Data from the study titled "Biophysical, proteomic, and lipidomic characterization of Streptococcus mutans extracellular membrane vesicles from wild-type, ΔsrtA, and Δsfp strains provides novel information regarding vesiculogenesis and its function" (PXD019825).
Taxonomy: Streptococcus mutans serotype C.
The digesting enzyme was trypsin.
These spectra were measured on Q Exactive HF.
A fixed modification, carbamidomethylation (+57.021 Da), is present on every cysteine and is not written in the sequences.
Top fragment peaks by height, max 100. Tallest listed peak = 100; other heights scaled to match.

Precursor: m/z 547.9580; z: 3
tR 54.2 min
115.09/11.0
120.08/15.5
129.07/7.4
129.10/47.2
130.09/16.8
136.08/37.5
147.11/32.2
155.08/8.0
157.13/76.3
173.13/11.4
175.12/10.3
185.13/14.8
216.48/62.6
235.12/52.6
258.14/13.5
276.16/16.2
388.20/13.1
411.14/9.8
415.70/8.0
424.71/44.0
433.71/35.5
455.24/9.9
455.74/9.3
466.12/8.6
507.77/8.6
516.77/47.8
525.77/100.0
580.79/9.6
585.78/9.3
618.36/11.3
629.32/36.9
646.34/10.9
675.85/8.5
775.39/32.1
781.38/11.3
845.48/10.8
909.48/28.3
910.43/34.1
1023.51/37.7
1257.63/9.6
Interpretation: LASIPHLEESQVYR
Confidence in the match: 99%
PTMs: none; Calculated monoisotopic mass: 1640.8522 Da; Backbone bonds with an ion: 7 of 13; Residues the ladder does not order: L1-A2, S3-I4, E9-Y13
Peak identities: imm(Y) at 136.08 | a2+ at 157.13 | y1+ at 175.12 | b2+ at 185.13 | y9++ at 580.79 | y10++ at 629.32 | y6+ at 781.38 | y7+ at 910.43 | y8+ at 1023.51 | y10+ at 1257.63